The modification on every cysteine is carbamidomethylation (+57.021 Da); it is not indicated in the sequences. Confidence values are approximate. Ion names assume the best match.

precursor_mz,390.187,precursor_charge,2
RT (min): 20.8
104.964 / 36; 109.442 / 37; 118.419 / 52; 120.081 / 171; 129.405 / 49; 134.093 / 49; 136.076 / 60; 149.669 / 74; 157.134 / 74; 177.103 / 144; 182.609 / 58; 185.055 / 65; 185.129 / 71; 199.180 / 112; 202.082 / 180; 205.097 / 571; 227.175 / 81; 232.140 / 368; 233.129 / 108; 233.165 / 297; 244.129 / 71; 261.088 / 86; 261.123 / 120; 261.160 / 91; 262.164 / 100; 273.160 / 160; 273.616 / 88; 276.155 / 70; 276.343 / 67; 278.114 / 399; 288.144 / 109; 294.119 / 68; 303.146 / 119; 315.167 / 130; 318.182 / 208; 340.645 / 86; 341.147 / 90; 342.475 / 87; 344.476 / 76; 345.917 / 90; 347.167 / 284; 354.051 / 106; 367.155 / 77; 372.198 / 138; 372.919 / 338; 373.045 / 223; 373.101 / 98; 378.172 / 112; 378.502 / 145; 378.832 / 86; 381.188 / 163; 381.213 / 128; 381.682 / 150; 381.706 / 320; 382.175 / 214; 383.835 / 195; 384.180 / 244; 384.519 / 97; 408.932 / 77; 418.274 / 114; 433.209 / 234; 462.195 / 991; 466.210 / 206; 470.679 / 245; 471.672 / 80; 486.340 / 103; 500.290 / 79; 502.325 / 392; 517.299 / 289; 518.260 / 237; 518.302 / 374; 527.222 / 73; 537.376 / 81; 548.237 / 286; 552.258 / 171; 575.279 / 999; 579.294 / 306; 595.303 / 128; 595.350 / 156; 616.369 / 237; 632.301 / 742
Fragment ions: 120.081 [imm(F)] | 177.103 [a2] | 205.097 [b2] | 232.140 [y2] | 288.144 [y5²⁺] | 318.182 [b3] | 347.167 [y3] | 433.209 [b4] | 462.195 [y4] | 548.237 [b5] | 575.279 [y5] | 632.301 [y6]
Proposed sequence: FGLDDGR
Certainty: almost certain, 98%
Could also be: -
PTMs: none; Formula: C33H50N10O12; Calculated monoisotopic mass: 778.3610 Da; Share of listed intensity explained: 35%; Source protein: RNA polymerase sigma factor SigA (sigA, P0A0I8); Residues: 319-325; Organism: Staphylococcus aureus; Measured neutral mass: 778.359 Da; Residues the ladder does not order: G6-R7

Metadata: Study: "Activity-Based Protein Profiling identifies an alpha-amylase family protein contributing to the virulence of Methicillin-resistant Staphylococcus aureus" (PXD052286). Derived from Staphylococcus aureus. Sample details: strain: USA300 JE2; material: cells; medium: tryptic soy agar with 100 mM MgCl2; time: 24 h growth; extract: streptavidin enrichment of probe-labelled proteins. The enzyme used for digestion was trypsin. Tandem mass spectra were obtained on LTQ Orbitrap by means of CID fragmentation.